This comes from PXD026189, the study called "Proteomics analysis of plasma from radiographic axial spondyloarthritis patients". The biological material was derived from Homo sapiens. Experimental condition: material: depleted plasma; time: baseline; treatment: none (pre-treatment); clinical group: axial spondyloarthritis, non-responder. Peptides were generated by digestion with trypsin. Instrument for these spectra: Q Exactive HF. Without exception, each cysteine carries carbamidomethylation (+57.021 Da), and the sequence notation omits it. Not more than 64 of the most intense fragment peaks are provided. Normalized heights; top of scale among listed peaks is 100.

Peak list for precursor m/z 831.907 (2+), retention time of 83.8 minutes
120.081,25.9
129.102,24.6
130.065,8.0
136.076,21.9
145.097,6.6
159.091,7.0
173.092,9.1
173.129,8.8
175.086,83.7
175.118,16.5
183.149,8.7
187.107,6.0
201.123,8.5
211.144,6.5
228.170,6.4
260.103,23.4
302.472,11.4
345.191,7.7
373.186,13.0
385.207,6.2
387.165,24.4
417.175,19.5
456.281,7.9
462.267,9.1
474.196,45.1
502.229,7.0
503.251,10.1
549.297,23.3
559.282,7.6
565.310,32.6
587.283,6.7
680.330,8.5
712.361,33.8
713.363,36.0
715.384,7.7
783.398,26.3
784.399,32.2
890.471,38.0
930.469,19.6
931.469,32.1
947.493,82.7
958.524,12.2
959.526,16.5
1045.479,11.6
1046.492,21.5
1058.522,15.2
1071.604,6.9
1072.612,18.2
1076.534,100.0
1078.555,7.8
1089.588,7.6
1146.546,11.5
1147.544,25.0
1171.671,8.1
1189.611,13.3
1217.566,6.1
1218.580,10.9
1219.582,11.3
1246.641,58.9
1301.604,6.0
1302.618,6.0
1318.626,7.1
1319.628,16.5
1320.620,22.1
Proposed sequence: DVW[+15.9949]GIEGPIDAAFTR
Reliability: likely
Neutral mass: 1661.799 Da
Peaks accounted for: 120.081 imm F, 159.091 imm W, 175.118 y1, 187.107 a2, 373.186 int(W[+15.9949]GI), 417.175 b3, 474.196 b4, 502.229 int(W[+15.9949]GIE), 559.282 a5, 565.310 y5, 587.283 b5, 680.330 y6, 890.471 y8, 930.469 y9-NH3, 947.493 y9, 1058.522 y10-H2O, 1076.534 y10, 1189.611 y11, 1246.641 y12